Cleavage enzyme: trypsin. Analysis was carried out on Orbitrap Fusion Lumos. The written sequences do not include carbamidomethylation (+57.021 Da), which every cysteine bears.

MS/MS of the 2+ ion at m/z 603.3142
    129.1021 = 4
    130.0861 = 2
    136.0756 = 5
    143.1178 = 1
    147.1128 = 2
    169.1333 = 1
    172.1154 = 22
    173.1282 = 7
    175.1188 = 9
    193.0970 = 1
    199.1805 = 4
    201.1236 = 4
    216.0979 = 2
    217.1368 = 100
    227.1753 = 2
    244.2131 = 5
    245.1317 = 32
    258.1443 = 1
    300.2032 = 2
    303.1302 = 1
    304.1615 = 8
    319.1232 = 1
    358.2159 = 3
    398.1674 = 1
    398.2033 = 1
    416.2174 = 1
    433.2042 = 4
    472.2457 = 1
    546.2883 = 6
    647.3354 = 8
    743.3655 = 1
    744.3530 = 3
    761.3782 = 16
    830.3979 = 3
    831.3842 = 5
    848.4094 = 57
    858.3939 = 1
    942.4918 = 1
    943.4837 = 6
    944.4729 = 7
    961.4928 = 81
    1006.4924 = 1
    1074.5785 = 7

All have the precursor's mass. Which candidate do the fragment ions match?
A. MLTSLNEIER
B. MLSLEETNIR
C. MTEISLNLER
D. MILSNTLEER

D (MILSNTLEER).

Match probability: 99%
Fragment ions: 173.13 -> internal LS-CO, 175.12 -> y1, 199.18 -> internal IL-CO, 201.12 -> internal LS, 216.10 -> internal NT, 217.14 -> a2, 227.18 -> internal IL, 245.13 -> b2, 303.13 -> internal SNT, 304.16 -> y2, 358.22 -> b3, 433.20 -> y3, 472.25 -> y8-H2O^2, 546.29 -> y4, 647.34 -> y5, 743.37 -> y6-H2O, 744.35 -> y6-NH3, 761.38 -> y6, 830.40 -> y7-H2O, 831.38 -> y7-NH3, 848.41 -> y7, 943.48 -> y8-H2O, 944.47 -> y8-NH3, 961.49 -> y8, 1074.58 -> y9